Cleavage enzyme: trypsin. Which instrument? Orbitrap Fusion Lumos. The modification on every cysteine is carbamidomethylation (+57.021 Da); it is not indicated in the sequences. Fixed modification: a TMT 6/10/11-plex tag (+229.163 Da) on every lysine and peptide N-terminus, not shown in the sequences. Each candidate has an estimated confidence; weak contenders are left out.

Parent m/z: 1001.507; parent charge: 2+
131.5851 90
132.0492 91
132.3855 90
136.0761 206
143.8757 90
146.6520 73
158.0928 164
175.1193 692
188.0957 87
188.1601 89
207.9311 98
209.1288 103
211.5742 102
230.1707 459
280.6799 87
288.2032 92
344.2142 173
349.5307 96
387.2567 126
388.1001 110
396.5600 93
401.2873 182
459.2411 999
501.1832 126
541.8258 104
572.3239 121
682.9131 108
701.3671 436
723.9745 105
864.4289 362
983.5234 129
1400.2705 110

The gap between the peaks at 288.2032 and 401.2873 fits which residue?
The interval measures 113.0841 and matches leucine or isoleucine (L/I), residue mass 113.0841.

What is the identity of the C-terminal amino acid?
R (arginine).

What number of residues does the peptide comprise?
It has 14 residues.

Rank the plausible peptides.
#1 NDIEYYSETQELLR [high, 99%]

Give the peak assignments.
136.0761: Y immonium; 158.0928: y(1)-NH3; 175.1193: y(1); 230.1707: cleaved tag; 288.2032: y(2); 344.2142: b(1); 401.2873: y(3); 459.2411: b(2); 572.3239: b(3); 701.3671: b(4); 864.4289: b(5)

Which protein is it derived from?
Ubiquitin carboxyl-terminal hydrolase CYLD (Cyld, Q80TQ2), residues 624 to 637.